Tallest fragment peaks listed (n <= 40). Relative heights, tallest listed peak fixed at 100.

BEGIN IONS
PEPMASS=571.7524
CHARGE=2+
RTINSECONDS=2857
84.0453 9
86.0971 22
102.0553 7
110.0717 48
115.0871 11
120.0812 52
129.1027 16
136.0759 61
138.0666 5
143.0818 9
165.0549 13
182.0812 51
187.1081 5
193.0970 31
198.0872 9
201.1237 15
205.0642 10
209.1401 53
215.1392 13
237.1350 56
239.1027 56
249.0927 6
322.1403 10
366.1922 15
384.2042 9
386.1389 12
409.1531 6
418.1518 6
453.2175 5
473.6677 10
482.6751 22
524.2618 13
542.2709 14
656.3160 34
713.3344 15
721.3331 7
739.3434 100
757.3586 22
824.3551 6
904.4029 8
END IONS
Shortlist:
1. HVFSANTM(+15.99)GY (prob. 0.99)
PTMs: oxidation on M8
Theoretical neutral mass: 1141.4862 Da
Precursor error: +3.5 ppm
Intensity explained: 61%
Bonds covered: 7 of 9
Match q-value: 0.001
From protein: E3 SUMO-protein ligase ZNF451 (ZNF451, Q9Y4E5)
Species: Homo sapiens
Observed mass: 1141.490 Da
Fragment matches: 110.0717 -> immonium H, 120.0812 -> immonium F, 136.0759 -> immonium Y, 182.0812 -> y1, 205.0642 -> int M(+15.99)G, 209.1401 -> a2, 237.1350 -> b2, 239.1027 -> y2, 249.0927 -> int TM(+15.99), 322.1403 -> y3-CH4SO, 366.1922 -> b3-H2O, 384.2042 -> b3, 386.1389 -> y3, 524.2618 -> b5-H2O, 542.2709 -> b5, 656.3160 -> b6, 757.3586 -> b7, 904.4029 -> b8

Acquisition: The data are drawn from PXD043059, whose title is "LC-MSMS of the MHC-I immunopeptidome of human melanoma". Sample from Homo sapiens. Experimental condition: extract: MHC class I immunoprecipitated peptides. A protease was not used on the sample before the peptides were measured. The instrument was orbitrap.